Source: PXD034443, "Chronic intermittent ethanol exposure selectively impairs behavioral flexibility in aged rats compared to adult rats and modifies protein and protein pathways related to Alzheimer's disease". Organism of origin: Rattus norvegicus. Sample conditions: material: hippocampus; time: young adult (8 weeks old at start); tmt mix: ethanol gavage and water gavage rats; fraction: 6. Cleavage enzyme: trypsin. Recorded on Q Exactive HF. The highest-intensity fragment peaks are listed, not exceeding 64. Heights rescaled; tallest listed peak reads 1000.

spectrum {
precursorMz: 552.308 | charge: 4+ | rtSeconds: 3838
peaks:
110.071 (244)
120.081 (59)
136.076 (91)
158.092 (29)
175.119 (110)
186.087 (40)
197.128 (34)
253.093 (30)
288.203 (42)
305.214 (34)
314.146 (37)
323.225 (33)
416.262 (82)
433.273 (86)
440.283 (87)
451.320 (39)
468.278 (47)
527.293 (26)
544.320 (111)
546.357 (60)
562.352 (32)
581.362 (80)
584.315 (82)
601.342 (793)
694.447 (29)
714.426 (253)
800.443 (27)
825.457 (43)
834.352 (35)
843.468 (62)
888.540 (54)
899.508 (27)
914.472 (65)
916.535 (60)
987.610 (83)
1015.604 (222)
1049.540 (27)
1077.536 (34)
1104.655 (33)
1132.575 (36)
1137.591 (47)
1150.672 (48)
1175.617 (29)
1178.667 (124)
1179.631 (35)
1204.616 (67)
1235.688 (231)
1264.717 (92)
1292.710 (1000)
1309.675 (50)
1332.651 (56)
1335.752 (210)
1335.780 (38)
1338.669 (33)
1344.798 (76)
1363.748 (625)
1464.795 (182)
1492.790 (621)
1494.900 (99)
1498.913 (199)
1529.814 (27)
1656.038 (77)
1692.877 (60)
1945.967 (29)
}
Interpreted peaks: y1 +R (175.119), y2 +I (288.203), y3 +Q (416.262), y4 +Q (544.320), y5 +G (601.342), y6 +I (714.426), y7 +E (843.468), b5 (916.535), b6 +V (1015.604), b7 +Y (1178.667), b8 +G (1235.688), b9 +G (1292.710), b10 +A (1363.748), b11 +E (1492.790), y1-NH3 (158.092), y4-NH3 (527.293), y5-NH3 (584.315), y7-H2O (825.457), b4-NH3 (800.443), b5-NH3 (899.508), a5 (888.540), a6 (987.610), a7 (1150.672), a9 (1264.717), a10 (1335.752), a11 (1464.795), internal GQ (186.087), internal GQQ (314.146), Y immonium (136.076), whole tag (305.214)
Candidate sequences:
* [+304.2071]-VRPC[+57.0215]VVYGGAEIGQQIR (prob. 0.99)
Modified residues: a TMTpro tag on the N-terminus and carbamidomethylation on C4 | Elemental formula: C90[13C]7H161N27[15N]2O27S | Theoretical neutral mass: 2205.2013 Da | Intensity explained: 73% | Cleavages seen: 12 of 16 | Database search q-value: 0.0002